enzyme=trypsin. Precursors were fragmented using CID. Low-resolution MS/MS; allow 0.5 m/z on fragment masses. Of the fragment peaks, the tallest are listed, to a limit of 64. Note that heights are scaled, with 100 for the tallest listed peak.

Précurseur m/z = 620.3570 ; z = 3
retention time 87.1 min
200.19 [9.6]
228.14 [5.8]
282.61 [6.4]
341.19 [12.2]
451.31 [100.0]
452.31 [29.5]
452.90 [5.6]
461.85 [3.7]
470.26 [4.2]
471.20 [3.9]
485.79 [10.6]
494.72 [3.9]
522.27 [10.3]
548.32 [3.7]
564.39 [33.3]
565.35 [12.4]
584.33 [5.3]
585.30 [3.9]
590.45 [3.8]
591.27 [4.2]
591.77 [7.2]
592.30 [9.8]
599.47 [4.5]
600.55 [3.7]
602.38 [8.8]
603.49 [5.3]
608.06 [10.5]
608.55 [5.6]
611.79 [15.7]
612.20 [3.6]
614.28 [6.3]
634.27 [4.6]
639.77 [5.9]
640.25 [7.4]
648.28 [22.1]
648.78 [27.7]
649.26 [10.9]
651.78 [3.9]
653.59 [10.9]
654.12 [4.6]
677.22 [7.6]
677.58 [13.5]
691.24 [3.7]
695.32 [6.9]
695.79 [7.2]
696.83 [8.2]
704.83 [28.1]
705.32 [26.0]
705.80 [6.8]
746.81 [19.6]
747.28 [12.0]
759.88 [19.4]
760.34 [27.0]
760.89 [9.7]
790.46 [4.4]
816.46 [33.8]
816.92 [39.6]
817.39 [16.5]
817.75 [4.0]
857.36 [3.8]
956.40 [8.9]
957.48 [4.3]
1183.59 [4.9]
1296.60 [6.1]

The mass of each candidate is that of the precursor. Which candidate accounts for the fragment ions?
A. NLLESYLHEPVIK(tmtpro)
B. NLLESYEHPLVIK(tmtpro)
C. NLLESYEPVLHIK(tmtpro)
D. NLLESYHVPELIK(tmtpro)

Candidate D, NLLESYHVPELIK(tmtpro).

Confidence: 99%
Identified fragments: 200.19 a2, 228.14 b2, 341.19 b3, 451.31 y1, 452.31 y1 iso1, 470.26 b4, 564.39 y2, 565.35 y2 iso1, 591.77 b10(2+), 648.78 b11(2+), 677.58 y3, 695.32 y9(2+), 704.83 b12(2+), 760.34 y10(2+), 816.92 y11(2+), 857.36 b7, 956.40 b8, 957.48 b8 iso1